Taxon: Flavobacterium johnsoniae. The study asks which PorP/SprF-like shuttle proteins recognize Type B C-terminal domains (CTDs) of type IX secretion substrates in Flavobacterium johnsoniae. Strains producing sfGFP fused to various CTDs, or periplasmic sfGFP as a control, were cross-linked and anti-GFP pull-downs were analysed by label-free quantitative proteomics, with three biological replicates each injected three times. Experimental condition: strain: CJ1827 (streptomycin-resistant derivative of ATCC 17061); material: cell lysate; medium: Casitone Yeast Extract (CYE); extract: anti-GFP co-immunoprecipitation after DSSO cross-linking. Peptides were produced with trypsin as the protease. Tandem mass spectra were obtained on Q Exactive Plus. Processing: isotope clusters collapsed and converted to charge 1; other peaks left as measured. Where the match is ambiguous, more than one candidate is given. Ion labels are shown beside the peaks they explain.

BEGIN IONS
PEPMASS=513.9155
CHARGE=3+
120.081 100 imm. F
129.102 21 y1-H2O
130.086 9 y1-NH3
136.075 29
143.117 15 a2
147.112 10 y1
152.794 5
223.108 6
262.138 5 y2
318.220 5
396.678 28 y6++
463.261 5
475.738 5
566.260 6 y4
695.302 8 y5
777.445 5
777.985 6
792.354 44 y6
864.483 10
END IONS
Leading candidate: LGSITEFPENW[Trp->Kynurenin]DK
Certainty: low
Measured neutral mass: 1538.725 Da